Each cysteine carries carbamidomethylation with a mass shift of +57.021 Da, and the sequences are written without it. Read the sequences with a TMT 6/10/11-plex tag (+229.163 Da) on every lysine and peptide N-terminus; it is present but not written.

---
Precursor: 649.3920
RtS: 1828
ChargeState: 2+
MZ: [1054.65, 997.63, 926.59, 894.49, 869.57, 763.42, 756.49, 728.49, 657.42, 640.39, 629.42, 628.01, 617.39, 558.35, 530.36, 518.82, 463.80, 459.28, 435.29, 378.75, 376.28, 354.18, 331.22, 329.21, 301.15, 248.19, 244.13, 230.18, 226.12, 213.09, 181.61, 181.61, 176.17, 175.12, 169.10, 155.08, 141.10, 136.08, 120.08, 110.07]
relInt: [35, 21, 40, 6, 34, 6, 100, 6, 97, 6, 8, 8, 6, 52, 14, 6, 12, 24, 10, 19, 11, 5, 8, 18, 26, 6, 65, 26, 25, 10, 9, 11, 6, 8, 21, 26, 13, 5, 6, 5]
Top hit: TQVVVLGAGPAG (99%)
Elemental formula: C55[13C]4H101N14[15N]O17
Mass error: +6.9 ppm
Matched intensity: 76%
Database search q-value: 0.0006
Source protein: Dihydrolipoyl dehydrogenase (lpdA, P0A9P2)
Species: Escherichia coli
Precursor neutral mass: 1296.769 Da
Specificity: one end was not made by the enzyme
Order not shown by the fragments: P10-G12
Annotation: 141.10 is int PA-28; 155.08 is int GP; 169.10 is int PA; 226.12 is y3-18; 244.13 is y3; 301.15 is y4; 331.22 is b1; 459.28 is b2; 530.36 is a3; 558.35 is b3; 629.42 is a4; 640.39 is parent-18^2; 657.42 is b4; 728.49 is a5; 756.49 is b5; 869.57 is b6; 926.59 is b7; 997.63 is b8; 1054.65 is b9

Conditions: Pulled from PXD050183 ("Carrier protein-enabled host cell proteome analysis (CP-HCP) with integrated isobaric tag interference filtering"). Sample source (organism): Escherichia coli. DH5-alpha E. coli grown in LB, lysed, trypsin-digested, TMT-labelled and multiplexed with varying carrier proteome and BSA; analysed on Orbitrap Fusion by data-dependent MS2 or SPS-MS3 with real-time search. Sample details: strain: DH5-alpha; material: cell lysate digest; medium: LB broth. Digest: trypsin. Run on Orbitrap Fusion, fragmented with HCD.